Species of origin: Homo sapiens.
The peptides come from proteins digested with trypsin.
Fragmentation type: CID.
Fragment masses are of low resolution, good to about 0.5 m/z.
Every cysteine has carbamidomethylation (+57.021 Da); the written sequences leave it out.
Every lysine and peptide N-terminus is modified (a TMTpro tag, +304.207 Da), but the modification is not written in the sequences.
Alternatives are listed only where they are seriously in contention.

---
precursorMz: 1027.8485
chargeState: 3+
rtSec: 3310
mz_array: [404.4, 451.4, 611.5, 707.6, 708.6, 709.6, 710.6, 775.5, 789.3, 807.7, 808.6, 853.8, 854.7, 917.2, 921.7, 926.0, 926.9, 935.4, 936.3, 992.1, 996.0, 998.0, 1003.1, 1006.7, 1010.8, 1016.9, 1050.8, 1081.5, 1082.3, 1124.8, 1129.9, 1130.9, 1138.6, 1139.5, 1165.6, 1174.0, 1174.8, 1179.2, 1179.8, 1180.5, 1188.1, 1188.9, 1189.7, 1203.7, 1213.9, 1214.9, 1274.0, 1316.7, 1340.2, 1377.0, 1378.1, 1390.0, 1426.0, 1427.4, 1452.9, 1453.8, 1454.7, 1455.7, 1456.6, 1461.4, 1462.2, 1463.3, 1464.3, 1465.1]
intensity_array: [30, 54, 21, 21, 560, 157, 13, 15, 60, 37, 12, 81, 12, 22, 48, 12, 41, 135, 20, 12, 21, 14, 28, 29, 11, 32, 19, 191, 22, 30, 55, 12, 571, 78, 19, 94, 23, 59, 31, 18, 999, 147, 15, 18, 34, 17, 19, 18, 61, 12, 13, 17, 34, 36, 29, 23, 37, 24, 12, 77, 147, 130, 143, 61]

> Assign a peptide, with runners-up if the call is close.
VLCTRPSGNSAEEYYENVPCK
Assignment confidence: secure
Close rivals: none

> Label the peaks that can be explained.
708.6 → y3
709.6 → y3 M+1
935.4 → b14^2+
853.8 → y11^2+ or b13^2+
789.3 → b12^2+
451.4 → y1
921.7 → y5
807.7 → y4
1213.9 → y7
1016.9 → b15^2+
404.4 → b1
611.5 → y2
1214.9 → y7 M+1
808.6 → y4 M+1